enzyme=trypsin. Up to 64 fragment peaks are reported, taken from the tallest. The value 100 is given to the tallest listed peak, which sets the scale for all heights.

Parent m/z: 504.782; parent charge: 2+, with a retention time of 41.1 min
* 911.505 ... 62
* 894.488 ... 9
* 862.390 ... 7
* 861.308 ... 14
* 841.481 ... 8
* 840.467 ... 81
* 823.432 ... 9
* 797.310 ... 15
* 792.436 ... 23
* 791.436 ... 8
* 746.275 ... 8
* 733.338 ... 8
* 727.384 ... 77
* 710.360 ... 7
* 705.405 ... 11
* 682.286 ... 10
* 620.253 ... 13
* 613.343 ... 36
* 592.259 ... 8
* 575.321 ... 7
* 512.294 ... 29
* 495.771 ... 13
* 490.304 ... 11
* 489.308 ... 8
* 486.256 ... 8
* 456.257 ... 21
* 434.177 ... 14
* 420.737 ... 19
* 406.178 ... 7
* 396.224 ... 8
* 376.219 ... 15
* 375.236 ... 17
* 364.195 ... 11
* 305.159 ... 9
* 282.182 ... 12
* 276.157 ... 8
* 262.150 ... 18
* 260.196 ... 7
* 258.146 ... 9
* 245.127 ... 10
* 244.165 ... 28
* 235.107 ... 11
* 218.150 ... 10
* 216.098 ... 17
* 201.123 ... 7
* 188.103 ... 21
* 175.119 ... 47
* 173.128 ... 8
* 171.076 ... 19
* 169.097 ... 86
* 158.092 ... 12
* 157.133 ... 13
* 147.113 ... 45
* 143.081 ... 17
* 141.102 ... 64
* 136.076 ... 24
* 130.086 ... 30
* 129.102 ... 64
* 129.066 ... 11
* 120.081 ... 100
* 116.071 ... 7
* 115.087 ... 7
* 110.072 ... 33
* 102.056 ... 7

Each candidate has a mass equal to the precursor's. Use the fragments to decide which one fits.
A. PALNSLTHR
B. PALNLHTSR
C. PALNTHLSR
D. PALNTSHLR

C: PALNTHLSR. Match counts for b and y ions: 11 for A, 12 for B, 14 for C and 12 for D.

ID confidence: firm, 99%
Peak assignments: 110.072 -> imm. H; 141.102 -> a2; 158.092 -> y1-17; 169.097 -> b2; 173.128 -> internal LS-28; 175.119 -> y1; 188.103 -> internal NT-28; 201.123 -> internal LS; 216.098 -> internal NT; 245.127 -> y2-17; 262.150 -> y2; 282.182 -> b3; 364.195 -> y6^2; 375.236 -> y3; 396.224 -> b4; 420.737 -> y7^2; 456.257 -> y8^2; 512.294 -> y4; 613.343 -> y5; 710.360 -> y6-17; 727.384 -> y6; 840.467 -> y7; 911.505 -> y8